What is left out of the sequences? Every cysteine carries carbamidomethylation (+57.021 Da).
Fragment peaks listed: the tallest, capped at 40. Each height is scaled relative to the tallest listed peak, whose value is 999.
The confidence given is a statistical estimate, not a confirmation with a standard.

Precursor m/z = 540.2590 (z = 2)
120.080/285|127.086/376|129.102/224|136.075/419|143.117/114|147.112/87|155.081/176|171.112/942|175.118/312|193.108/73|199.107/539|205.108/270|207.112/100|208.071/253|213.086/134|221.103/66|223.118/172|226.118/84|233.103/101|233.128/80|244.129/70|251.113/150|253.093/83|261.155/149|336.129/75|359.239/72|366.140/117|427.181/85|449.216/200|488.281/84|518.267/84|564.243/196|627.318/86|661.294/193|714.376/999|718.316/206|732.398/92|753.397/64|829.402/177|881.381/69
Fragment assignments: y1+ at 175.118; y3+ at 359.239; y4+ at 488.281; y6+ at 714.376; y7+ at 829.402; b2+ at 251.113; b3+ at 366.140; b2-H2O+ at 233.103; a2+ at 223.118; internal PEEA at 427.181
Sequences that fit:
  (+26)-SHDPEEAIR [85%]
Modified residues: an acetaldehyde adduct on the N-terminus; Monoisotopic mass: 1078.5043 Da; Precursor mass error: -0.8 ppm; Matched intensity: 28%; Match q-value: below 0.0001; Precursor neutral mass: 1078.503 Da

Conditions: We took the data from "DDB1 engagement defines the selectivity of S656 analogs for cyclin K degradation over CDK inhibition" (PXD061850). The sample analysed here came from Homo sapiens. Recorded for this sample: strain: OCI-AML5; material: cells. The sample was digested using trypsin. Instrument = Q Exactive HF; fragmentation = HCD.